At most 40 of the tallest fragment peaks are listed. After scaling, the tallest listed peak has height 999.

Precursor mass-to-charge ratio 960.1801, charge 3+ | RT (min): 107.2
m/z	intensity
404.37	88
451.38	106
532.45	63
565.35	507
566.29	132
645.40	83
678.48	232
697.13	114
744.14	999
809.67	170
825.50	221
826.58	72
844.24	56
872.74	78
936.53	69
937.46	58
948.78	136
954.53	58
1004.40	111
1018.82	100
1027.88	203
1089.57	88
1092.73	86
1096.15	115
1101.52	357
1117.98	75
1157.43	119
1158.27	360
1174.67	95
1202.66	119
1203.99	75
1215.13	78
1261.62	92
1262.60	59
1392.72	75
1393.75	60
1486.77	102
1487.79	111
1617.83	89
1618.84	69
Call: [TMTpro]-VQLGGSDQLGNIMSGYEFINK[TMTpro] (99%)
Calculated monoisotopic mass: 2877.5192 Da
Matched intensity: 79%
Source protein: Tyrosine--tRNA ligase, mitochondrial (YARS2, Q9Y2Z4)
Position in protein: 240-260
Stretches of unproven order: G4-Q8, G10-I12, G15-Y16
Marked peaks:
451.38,y(1)
565.35,y(2)
678.48,y(3)
825.50,y(4)
954.53,y(5)
1174.67,y(7)
1261.62,y(8)
1392.72,y(9)
697.13,y(9)^2+
1117.98,y(18)^2+
404.37,b(1)
532.45,b(2)
645.40,b(3)
1089.57,b(8)
1202.66,b(9)
1486.77,b(12)
744.14,b(12)^2+
1617.83,b(13)
809.67,b(13)^2+
1027.88,b(17)^2+
1101.52,b(18)^2+
1157.43,b(19)^2+
936.53,y(5)-H2O
1487.79,y(10)-H2O
566.29,y(2) isotope
826.58,y(4) isotope
1262.60,y(8) isotope
1393.75,y(9) isotope
1618.84,b(13) isotope

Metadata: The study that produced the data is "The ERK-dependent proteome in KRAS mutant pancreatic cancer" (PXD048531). organism=Homo sapiens. Conditions of this sample: material: cultured cells; health: pancreatic ductal adenocarcinoma (KRAS mutant); extract: total peptides (global proteome); multiplexed conditions: SCH772984 1 uM vs vehicle (DMSO), 1 h and 24 h; fraction: 16. Cleavage enzyme: trypsin. Data were collected with CID fragmentation on Orbitrap Fusion Lumos. Low-resolution MS/MS; allow 0.5 m/z on fragment masses.